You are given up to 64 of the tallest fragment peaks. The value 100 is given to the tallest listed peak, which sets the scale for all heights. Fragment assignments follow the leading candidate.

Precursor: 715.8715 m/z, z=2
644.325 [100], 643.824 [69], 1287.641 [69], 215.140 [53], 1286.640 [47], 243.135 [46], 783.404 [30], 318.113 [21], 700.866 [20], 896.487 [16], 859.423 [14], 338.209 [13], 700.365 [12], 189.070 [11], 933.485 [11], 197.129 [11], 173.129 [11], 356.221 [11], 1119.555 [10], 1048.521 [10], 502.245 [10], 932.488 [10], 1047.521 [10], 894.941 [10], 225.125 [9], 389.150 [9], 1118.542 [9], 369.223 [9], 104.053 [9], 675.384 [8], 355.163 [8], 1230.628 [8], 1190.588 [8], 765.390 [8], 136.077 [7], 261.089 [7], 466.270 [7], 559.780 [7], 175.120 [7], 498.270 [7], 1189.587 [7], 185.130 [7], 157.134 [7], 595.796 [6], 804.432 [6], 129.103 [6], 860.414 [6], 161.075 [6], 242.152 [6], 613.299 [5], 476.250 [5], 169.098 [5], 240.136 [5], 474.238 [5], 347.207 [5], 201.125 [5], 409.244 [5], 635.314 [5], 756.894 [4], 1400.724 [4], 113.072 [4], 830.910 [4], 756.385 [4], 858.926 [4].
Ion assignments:
175.120 → y1 +R
369.223 → y3 +PP
498.270 → y4 +E
613.299 → y5 +D
783.404 → y7 +GI
896.487 → y8 +I
1230.628 → y11 +GNY
201.125 → b2 +SL
933.485 → b9
765.390 → y7-18
240.136 → b3-18
355.163 → b4-17
173.129 → a2
136.077 → Imm-Y
Proposed peptides:
#1 SLGNYIGIDEPPR | very strong, 99%
Modified residues: none
Molecular formula: C63H99N17O21
Error: +5.8 ppm
Bonds covered: 7 of 12
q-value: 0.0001
Measured neutral mass: 1429.728 Da

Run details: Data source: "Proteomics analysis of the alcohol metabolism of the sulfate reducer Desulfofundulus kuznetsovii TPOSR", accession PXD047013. Origin (species): Desulfofundulus sp. TPOSR. Conditions of this sample: strain: TPOSR (DSM 110707); genome: GCF_011393055.1; material: cells; treatment: lactate (20 mM) as electron donor; time: mid-exponential phase. Cleavage enzyme: trypsin. Run on Orbitrap Exploris 480, fragmented with HCD.